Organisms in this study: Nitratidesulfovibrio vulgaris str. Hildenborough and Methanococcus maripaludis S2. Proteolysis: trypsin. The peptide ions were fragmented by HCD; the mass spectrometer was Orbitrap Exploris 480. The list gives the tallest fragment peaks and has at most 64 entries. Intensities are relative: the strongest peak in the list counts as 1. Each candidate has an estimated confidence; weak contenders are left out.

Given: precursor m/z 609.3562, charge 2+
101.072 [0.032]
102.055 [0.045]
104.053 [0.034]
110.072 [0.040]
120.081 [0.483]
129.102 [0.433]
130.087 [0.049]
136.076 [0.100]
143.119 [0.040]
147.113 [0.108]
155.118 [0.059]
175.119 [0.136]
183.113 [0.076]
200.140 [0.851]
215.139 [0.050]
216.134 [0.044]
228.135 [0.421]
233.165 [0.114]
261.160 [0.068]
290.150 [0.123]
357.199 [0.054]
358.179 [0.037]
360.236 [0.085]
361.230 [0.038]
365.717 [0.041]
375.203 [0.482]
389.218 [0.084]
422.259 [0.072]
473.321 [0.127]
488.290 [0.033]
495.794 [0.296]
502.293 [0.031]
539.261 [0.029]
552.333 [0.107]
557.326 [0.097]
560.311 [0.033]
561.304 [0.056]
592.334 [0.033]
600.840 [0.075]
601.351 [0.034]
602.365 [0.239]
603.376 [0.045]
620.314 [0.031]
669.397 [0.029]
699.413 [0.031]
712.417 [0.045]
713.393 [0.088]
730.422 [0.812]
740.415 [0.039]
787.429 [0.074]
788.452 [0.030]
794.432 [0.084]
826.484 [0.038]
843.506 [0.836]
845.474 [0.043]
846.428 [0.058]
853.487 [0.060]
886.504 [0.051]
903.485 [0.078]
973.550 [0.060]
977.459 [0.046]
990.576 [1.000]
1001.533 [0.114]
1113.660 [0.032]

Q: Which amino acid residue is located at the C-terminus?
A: Arginine (R).

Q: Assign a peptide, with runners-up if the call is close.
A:
1. NLFIQELGKR [0.99]

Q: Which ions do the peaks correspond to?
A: Imm-Q = 101.07, Imm-E = 102.06, Imm-F = 120.08, y1 = 175.12, a2 = 200.14, b2 = 228.14, internal LF-CO = 233.17, internal LF = 261.16, b3-NH3 = 358.18, y3 = 360.24, y6++ = 365.72, b3 = 375.20, internal FIQ = 389.22, y7++ = 422.26, y4 = 473.32, b4 = 488.29, y8++ = 495.79, y9++ = 552.33, precursor-NH3++ = 600.84, y5 = 602.37, y6-H2O = 712.42, y6-NH3 = 713.39, y6 = 730.42, y7-NH3 = 826.48, y7 = 843.51, y8-NH3 = 973.55, y8 = 990.58

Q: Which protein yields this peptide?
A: Ribose-5-phosphate isomerase A (rpiA, Q6LY04, Methanococcus maripaludis), residues 45 to 54.

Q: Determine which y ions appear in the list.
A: y1, y3, y4, y5, y6, y7, y8 and y9.

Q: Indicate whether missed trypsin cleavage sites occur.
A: Missed after K9; count 1.